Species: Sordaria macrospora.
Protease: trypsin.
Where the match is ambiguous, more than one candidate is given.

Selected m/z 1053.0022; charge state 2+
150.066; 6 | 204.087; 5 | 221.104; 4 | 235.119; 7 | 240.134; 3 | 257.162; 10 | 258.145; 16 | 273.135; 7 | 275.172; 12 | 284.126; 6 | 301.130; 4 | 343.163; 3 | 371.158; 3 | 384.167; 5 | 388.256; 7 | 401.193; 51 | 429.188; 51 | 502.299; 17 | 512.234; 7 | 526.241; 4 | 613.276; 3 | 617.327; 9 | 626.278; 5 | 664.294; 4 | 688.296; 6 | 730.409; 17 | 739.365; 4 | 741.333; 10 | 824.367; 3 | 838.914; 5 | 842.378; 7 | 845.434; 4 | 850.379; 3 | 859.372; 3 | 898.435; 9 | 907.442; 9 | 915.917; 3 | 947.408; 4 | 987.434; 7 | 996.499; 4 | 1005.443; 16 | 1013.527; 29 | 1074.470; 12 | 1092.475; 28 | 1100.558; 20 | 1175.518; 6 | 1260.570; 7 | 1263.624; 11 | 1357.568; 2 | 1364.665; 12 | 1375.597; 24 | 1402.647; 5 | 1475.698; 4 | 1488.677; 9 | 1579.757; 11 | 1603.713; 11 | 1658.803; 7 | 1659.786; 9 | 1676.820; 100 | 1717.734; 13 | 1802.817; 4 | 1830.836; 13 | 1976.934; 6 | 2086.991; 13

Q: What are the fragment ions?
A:
| m/z | ion |
|---|---|
| 275.17 | y2 +QK |
| 388.26 | y3 +I |
| 502.30 | y4 +N |
| 617.33 | y5 +D |
| 730.41 | y6 +I |
| 845.43 | y7 +D |
| 1013.53 | y9 +PA |
| 1100.56 | y10 +S |
| 1263.62 | y11 +Y |
| 1364.67 | y12 +T |
| 1579.76 | y14 +SQ |
| 1676.82 | y15 +P |
| 838.91 | y15²⁺ |
| 907.44 | y16²⁺ +H |
| 1976.93 | y17 +Y |
| 429.19 | b4 |
| 526.24 | b5 +P |
| 613.28 | b6 +S |
| 741.33 | b7 +Q |
| 842.38 | b8 +T |
| 1005.44 | b9 +Y |
| 1092.48 | b10 +S |
| 1260.57 | b12 +PA |
| 1375.60 | b13 +D |
| 688.30 | b13²⁺ |
| 1488.68 | b14 +I |
| 1603.71 | b15 +D |
| 1717.73 | b16 +N |
| 859.37 | b16²⁺ |
| 1830.84 | b17 +I |
| 915.92 | b17²⁺ |
| 257.16 | y2-H2O |
| 258.15 | y2-NH3 |
| 996.50 | y9-NH3 |
| 1475.70 | y13-NH3 |
| 1658.80 | y15-H2O |
| 1659.79 | y15-NH3 |
| 898.44 | y16-H2O²⁺ |
| 824.37 | b8-H2O |
| 987.43 | b9-H2O |
| 1074.47 | b10-H2O |
| 1357.57 | b13-H2O |
| 850.38 | b16-H2O²⁺ |
| 401.19 | a4 |
| 235.12 | int. HP |
| 273.14 | int. YH-CO |
| 284.13 | int. PAD |
| 301.13 | int. YH |
| 343.16 | int. IDN |
| 371.16 | int. SPAD |
| 512.23 | int. PADID |
| 626.28 | int. PADIDN |
| 664.29 | int. PSQTYS |

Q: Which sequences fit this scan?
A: GAYHPSQTYSPADIDNIQK
Estimated confidence: near certain

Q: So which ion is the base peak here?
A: m/z 1676.820 is assigned as y15, that is, the last 15 residues (PSQTYSPADIDNIQK), charge 1+.

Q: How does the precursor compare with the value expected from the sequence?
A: That is an error of +1.8 ppm, since the calculated m/z is 1053.0004.